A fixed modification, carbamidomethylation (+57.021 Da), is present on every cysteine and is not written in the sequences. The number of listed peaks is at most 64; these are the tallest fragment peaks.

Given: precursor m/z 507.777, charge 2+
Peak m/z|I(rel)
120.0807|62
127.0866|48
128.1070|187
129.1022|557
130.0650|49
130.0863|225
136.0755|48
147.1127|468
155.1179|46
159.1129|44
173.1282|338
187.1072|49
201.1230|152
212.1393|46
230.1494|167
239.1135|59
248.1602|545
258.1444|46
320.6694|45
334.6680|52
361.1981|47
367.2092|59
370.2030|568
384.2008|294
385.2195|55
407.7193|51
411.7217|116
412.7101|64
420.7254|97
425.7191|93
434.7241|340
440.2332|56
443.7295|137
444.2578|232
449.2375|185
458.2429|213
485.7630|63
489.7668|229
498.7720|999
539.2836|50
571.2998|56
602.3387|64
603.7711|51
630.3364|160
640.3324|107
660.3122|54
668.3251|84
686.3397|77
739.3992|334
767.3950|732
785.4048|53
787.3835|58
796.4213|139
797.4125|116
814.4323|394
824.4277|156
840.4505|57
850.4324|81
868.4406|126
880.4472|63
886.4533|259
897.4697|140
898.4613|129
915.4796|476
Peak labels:
- y1 +K, 147.11
- y2 +T, 248.16
- y3 +H, 385.22
- y4 +W, 571.30
- y6 +SR, 814.43
- y6++, 407.72
- y7 +T, 915.48
- y7++, 458.24
- b2 +VT, 201.12
- b4 +SR, 444.26
- b5 +W, 630.34
- b6 +H, 767.40
- b6++, 384.20
- b7 +T, 868.44
- b7++, 434.72
- y1-H2O, 129.10
- y1-NH3, 130.09
- y2-H2O, 230.15
- y3-H2O, 367.21
- y6-H2O, 796.42
- y6-NH3, 797.41
- y7-H2O, 897.47
- y7-H2O++, 449.24
- b7-H2O, 850.43
- b7-H2O++, 425.72
- a2, 173.13
- a5, 602.34
- a6, 739.40
- a7, 840.45
- p-H2O++, 498.77
- internal HT, 239.11
Candidates, best first:
  VTSRWHTK [99%]
Molecular formula: C45H71N15O12
Bonds covered: 6 of 7
Source protein: 60S ribosomal protein L3 (LOC113506956, A0A7E5WYP5)
Taxon: Trichoplusia ni
Order not shown by the fragments: S3-R4

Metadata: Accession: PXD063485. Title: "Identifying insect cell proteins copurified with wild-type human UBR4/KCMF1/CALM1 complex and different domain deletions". Organism of origin: Trichoplusia ni. enzyme=trypsin. The instrument in this experiment was Orbitrap Exploris 480; ions were fragmented by HCD.